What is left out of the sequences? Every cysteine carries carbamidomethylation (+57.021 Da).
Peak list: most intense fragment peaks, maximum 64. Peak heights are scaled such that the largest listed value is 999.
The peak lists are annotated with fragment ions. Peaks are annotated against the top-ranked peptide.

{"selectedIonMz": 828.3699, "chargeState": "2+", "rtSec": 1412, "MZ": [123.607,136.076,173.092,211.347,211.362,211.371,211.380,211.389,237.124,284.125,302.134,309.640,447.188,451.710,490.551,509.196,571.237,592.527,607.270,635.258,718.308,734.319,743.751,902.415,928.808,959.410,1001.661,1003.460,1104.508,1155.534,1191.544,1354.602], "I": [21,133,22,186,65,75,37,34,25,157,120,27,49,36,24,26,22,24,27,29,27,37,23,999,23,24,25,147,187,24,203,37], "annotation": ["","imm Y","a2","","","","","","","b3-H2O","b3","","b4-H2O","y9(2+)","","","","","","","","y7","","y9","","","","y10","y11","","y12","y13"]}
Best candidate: EATYSTTPAGAEACAR
ID confidence: 90%
Modifications: only the fixed ones
Elemental formula: C67H106N20O27S
Mass error: -0.3 ppm
Protein: Predicted transcription regulator, contains HTH domain (MarR family) (H16_A1510, Q0KBH9)
Taxon: Cupriavidus necator
Observed mass: 1654.725 Da

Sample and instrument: The sample is from Cupriavidus necator H16. Digest: trypsin. The mass spectrometer used was Q Exactive HF, with HCD as the fragmentation method.